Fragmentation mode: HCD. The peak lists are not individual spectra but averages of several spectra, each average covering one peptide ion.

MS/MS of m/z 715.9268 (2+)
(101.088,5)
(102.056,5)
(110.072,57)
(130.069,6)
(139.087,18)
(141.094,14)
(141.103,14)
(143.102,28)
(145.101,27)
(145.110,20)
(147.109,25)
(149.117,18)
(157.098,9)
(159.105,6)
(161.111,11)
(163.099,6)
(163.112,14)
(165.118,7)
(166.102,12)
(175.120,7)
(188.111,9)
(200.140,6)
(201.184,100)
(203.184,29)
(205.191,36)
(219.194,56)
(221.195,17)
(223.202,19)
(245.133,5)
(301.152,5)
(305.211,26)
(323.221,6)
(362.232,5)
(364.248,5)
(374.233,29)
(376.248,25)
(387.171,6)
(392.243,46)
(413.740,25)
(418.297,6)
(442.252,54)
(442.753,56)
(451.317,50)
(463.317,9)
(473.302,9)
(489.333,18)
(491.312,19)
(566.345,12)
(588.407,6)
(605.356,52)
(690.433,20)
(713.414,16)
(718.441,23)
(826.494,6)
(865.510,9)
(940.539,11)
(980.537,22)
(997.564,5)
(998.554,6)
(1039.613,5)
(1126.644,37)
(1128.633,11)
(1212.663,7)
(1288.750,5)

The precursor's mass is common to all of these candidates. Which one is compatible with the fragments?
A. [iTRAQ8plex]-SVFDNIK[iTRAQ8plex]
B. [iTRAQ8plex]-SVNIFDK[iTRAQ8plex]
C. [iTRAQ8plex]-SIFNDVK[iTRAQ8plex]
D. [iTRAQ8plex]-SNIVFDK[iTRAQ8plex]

B: [iTRAQ8plex]-SVNIFDK[iTRAQ8plex]. The counts of b and y ions that match are 6 for A, 12 for B, 4 for C and 8 for D.

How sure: secure
Peak labels: tag ion (305.21) | a1+ (364.25) | b1+ (392.24) | y1+ (451.32) | a2+ (463.32) | b2-H2O+ (473.30) | b2+ (491.31) | y2+ (566.35) | b3+ (605.36) | y3+ (713.41) | b4+ (718.44) | y4+ (826.49) | b5+ (865.51) | y5+ (940.54) | b6+ (980.54) | y6+ (1039.61)